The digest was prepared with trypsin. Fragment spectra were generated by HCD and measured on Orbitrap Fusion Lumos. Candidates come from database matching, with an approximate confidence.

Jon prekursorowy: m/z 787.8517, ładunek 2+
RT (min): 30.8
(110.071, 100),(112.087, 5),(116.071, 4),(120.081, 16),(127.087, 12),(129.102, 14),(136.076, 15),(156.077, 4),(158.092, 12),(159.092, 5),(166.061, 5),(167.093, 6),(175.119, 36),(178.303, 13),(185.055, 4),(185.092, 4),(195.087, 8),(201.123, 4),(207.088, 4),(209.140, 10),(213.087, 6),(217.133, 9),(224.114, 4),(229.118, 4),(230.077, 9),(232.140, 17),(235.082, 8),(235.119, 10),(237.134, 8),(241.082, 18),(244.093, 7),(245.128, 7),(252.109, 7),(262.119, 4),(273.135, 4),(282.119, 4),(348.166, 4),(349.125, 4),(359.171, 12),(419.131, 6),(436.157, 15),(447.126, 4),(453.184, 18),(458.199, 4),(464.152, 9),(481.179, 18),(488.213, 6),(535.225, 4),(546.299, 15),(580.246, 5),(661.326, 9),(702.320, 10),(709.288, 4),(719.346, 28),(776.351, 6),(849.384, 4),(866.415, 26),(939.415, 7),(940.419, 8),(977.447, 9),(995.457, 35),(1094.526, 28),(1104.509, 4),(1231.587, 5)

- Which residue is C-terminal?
  R (arginine).

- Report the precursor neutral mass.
  Applying (m/z − 1.00728) × 2 yields 1573.689 Da.

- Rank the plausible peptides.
  DNNHVEFPFNEGR, very strong, 99%

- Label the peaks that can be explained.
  [(175.119, "y1"), (232.140, "y2"), (719.346, "y6"), (866.415, "y7"), (995.457, "y8"), (1094.526, "y9"), (1231.587, "y10"), (230.077, "b2"), (481.179, "b4"), (580.246, "b5"), (709.288, "b6"), (158.092, "y1-NH3"), (458.199, "y4-NH3"), (702.320, "y6-NH3"), (849.384, "y7-NH3"), (977.447, "y8-H2O"), (464.152, "b4-NH3"), (453.184, "a4"), (201.123, "int. VE-CO"), (209.140, "int. HV-CO"), (217.133, "int. FP-CO"), (224.114, "int. NH-CO"), (229.118, "int. VE"), (237.134, "int. HV"), (244.093, "int. NE"), (245.128, "int. FP"), (252.109, "int. NH"), (262.119, "int. FN"), (359.171, "int. PFN"), (488.213, "int. PFNE"), (110.071, "imm H"), (112.087, "imm R-NH3"), (120.081, "imm F")]